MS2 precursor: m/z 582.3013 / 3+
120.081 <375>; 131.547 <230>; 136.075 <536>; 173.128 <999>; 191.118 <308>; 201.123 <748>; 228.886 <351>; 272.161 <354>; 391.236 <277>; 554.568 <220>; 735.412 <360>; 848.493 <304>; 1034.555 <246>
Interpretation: SLAFYEDALGFKEVR, probability 90%
PTMs: none | Precursor error: -0.6 ppm | Cleavages seen: 5 of 14 | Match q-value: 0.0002 | Protein: Aldoketomutase (gloA, A0A4P9C6D6) | Position in protein: 19-33 | Protein's organism: Eubacterium maltosivorans | Order not fixed by the main ion series: S1-L2, F4-E6, D7-A8, G10-R15
Peak annotations: a2 at 173.128 | b2 at 201.123 | immonium Y at 136.075 | immonium F at 120.081 | y6 at 735.412 | b3 at 272.161 | y7 at 848.493 | y9 at 1034.555

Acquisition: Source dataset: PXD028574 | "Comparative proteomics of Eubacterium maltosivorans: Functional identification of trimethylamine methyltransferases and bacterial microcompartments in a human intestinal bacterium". Derived from Eubacterium maltosivorans. The sample: material: cells; medium: basal medium with 2.5 g/L peptone and 2.5 g/L yeast extract; time: late exponential phase. The sample was digested using trypsin. Instrument used: Orbitrap Exploris 480. Fragmentation used: HCD.